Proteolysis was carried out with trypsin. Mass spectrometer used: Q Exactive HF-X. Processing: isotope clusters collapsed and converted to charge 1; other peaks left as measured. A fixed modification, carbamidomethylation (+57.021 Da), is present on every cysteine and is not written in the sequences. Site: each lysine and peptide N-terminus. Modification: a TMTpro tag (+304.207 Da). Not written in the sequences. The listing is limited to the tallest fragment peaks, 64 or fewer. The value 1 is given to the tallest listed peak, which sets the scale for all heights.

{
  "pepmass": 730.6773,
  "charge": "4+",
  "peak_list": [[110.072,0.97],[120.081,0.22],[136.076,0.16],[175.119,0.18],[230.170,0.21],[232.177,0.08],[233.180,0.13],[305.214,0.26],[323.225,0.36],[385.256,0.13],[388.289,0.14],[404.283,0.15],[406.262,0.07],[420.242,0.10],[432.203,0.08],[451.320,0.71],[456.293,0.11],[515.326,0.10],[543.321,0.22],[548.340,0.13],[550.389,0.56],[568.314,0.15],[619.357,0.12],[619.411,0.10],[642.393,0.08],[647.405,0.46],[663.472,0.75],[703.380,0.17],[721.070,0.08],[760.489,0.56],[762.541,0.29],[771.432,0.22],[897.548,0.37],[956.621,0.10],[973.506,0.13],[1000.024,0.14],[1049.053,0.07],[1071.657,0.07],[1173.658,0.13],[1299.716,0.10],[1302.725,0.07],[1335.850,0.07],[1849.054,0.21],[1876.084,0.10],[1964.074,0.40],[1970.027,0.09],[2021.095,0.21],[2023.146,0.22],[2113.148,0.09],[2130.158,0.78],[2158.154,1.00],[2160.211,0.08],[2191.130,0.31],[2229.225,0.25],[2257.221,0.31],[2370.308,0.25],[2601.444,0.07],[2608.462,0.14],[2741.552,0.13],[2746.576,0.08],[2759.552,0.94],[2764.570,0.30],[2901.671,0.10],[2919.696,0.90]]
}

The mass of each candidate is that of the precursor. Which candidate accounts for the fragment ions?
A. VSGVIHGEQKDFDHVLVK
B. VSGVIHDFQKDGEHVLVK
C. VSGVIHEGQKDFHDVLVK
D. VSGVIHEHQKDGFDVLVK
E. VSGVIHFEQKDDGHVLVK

Candidate E.

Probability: 99%
Ion assignments: 2158.15 = b14 | 110.07 = imm. H | 2919.70 = prec | 2130.16 = a14 | 663.47 = y3 | 451.32 = y1 | 760.49 = b5 | 550.39 = y2 | 647.41 = b4 | 1964.07 = b12 | 897.55 = b6 | 2257.22 = b15 | 762.54 = y4 | 305.21 = whole tag | 2229.23 = a15 | 2370.31 = b16 | 2023.15 = y12 | 120.08 = imm. F | 1849.05 = b11 | 2021.10 = b13 | 404.28 = b1 | 548.34 = b3 | 1173.66 = b8 | 1876.08 = y11 | 956.62 = y6 | 619.41 = a4 | 2160.21 = y13 | 1071.66 = y7